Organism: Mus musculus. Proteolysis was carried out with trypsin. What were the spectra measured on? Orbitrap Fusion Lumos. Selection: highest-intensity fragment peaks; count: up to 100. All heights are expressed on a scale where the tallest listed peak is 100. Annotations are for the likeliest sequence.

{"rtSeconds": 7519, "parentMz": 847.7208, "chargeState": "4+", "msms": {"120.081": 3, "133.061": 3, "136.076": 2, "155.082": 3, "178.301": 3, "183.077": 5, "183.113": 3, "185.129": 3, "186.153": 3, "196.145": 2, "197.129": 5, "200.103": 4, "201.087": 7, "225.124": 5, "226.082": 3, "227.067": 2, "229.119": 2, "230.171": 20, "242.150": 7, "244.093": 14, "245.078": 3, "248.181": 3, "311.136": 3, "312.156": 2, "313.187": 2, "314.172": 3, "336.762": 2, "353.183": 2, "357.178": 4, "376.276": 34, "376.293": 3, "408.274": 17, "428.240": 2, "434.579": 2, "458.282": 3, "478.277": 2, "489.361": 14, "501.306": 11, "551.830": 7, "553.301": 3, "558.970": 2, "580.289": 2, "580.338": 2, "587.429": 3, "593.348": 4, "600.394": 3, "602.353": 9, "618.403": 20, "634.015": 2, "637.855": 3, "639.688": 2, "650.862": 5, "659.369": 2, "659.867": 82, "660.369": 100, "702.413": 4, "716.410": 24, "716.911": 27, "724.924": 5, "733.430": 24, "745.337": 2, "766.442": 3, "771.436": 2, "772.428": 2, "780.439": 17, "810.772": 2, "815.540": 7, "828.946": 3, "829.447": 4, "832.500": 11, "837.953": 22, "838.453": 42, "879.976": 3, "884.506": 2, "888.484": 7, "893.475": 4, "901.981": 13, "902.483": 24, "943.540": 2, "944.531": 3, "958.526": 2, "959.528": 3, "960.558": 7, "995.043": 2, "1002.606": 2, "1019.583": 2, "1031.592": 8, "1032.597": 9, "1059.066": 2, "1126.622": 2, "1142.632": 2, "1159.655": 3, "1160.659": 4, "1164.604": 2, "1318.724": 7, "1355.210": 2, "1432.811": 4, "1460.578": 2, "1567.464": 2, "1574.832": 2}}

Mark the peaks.
183.077 internal AE-H2O; 185.129 internal IA; 200.103 internal QA; 201.087 internal AE; 227.067 internal DE-H2O; 229.119 internal LD; 230.171 intact tag; 242.150 internal LQ; 244.093 internal QD; 245.078 internal DE; 313.187 internal QIA; 314.172 internal IAE; 357.178 internal DLQ; 376.276 y1+; 408.274 b3++; 489.361 y2+; 501.306 b5++; 551.830 b6++; 587.429 b1+; 593.348 b7-H2O++; 600.394 y3-H2O+; 602.353 b7++; 618.403 y3+; 650.862 b8-H2O++; 659.867 b8++; 660.369 b8++ 13C; 716.410 b9++; 716.911 b9++ 13C; 733.430 y4+; 771.436 b10-H2O++; 780.439 b10++; 815.540 b3+; 828.946 b11-H2O++; 829.447 b11-NH3++; 832.500 y5+; 837.953 b11++; 838.453 b11++ 13C; 893.475 b12-NH3++; 901.981 b12++; 902.483 b12++ 13C; 943.540 y6-NH3+; 958.526 b13++; 960.558 y6+; 1031.592 y7+; 1032.597 y7+ 13C; 1142.632 y8-NH3+; 1159.655 y8+; 1160.659 y8+ 13C; 1318.724 b8+

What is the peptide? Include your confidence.
(+229.16)-K(+229.16)LDGETTDLQDQIAELQAQVDELK(+229.16) [firm, 99%]

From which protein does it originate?
Myosin-10 (Myh10, Q61879), residues 1059 to 1082.

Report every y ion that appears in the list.
y1, y2, y3, y4, y5, y6, y7 and y8.